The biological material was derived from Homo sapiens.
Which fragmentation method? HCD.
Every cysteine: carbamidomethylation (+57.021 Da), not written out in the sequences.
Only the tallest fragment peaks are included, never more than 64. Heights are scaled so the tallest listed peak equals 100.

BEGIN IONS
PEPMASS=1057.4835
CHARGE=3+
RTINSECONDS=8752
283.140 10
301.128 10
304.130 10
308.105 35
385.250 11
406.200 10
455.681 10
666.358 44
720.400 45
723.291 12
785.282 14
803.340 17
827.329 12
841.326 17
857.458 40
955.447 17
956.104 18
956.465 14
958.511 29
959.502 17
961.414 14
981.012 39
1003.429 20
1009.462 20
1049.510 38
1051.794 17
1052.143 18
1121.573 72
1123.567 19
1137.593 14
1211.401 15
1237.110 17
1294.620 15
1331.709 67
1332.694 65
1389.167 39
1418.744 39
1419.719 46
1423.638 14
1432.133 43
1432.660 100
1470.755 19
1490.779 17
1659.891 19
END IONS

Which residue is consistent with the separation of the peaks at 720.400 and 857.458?
Spacing 137.058 -> histidine (H), residue mass 137.059.

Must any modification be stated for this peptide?
No, there is none to report.

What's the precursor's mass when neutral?
3169.429 Da, found by subtracting 1.00728 from the m/z and multiplying the difference by 3.

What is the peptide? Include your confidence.
1. FCSGMDNDFHHYGLASPIYTHFTSPIR, 99%

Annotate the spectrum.
internal HY 301.13, b2 308.11, y3 385.25, y11^2 666.36, y6 720.40, b14^2 841.33, y7 857.46, y8 958.51, p-17^3 1051.79, y9 1121.57, b10 1211.40, y21^2 1237.11, y22^2 1294.62, y11 1331.71, y12 1418.74, y25-17^2 1423.64, y15 1659.89

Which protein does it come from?
Exosome complex exonuclease RRP44 (DIS3, Q9Y2L1), residues 754 to 780.